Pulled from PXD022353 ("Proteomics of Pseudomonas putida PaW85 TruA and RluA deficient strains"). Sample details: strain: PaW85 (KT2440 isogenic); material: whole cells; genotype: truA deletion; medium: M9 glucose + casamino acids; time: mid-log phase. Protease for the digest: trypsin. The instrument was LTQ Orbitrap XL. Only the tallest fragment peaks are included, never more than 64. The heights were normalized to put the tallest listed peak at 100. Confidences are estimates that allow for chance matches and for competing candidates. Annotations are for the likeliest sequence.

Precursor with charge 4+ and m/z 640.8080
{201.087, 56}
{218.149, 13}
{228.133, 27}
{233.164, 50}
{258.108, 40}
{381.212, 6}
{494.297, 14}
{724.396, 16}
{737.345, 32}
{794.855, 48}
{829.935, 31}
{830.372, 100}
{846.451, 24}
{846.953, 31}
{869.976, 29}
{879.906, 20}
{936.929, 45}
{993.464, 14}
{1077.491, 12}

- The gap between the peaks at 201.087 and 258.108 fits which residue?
  The step is 57.021; glycine (G) has residue mass 57.021 and matches it.

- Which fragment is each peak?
  b2 (201.09); y2 (218.15); int(LN) (228.13); b3 (258.11); y3 (381.21); y4 (494.30); y13(2+) (737.35); y14(2+) (794.86); y15(2+) (830.37); y16(2+) (879.91); y17(2+) (936.93); y18(2+) (993.46); y9 (1077.49)

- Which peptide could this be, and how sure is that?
  AEGLGFLNVADSATHHEMADLYAK, secure, 99%